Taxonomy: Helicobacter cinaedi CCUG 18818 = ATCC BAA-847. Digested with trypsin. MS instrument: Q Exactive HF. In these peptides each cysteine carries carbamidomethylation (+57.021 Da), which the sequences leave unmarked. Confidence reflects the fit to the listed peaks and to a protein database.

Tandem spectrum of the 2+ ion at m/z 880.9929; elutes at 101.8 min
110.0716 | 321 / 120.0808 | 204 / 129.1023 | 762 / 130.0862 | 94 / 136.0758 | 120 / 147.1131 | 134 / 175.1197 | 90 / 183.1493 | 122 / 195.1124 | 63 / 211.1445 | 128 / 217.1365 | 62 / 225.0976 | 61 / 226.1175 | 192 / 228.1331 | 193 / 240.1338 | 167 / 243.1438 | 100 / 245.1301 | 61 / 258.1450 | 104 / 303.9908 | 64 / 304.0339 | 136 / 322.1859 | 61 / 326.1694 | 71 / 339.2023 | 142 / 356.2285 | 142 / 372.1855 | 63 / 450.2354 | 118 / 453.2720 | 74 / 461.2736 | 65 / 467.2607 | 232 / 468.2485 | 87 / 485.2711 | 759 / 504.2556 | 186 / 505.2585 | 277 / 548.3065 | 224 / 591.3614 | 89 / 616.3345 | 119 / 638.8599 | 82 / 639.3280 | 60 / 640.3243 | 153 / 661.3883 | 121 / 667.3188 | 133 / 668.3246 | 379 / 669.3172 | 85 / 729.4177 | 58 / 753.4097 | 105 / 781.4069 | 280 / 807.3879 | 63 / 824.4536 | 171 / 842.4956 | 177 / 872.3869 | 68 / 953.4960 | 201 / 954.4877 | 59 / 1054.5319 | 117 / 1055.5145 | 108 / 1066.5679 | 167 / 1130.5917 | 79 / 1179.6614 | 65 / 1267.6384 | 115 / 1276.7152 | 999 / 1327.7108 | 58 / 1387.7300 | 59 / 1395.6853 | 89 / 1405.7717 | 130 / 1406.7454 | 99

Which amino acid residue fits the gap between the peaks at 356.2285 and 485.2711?
That is a gap of 129.0426, so it matches glutamate (E) (residue mass 129.0426).

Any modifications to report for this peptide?
No modification to report.

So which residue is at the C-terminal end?
Lysine, i.e. K.

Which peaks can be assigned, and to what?
* 147.1131 = y1
* 461.2736 = y4
* 548.3065 = y5
* 661.3883 = y6
* 824.4536 = y7
* 953.4960 = y8
* 1066.5679 = y9
* 1179.6614 = y10
* 1276.7152 = y11
* 638.8599 = y11^2+
* 1405.7717 = y12
* 228.1331 = b2
* 356.2285 = b3
* 485.2711 = b4
* 1387.7300 = b12
* 129.1023 = y1-18
* 130.0862 = y1-17
* 339.2023 = b3-17
* 467.2607 = b4-18
* 468.2485 = b4-17
* 183.1493 = int PI-28
* 211.1445 = int PI
* 240.1338 = int KE-18
* 243.1438 = int NK
* 258.1450 = int KE
* 372.1855 = int NKE
* 453.2720 = int EPII
* 616.3345 = int PIIEY
* 729.4177 = int PIIEYL
* 136.0758 = Imm-Y

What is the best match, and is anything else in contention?
LNKEPIIEYLSSNIK
How sure: 0.99
Close rivals: -

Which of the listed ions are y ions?
y1, y4, y5, y6, y7, y8, y9, y10, y11 and y12.

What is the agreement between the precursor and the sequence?
A theoretical m/z of 880.9933 puts the error at -0.4 ppm.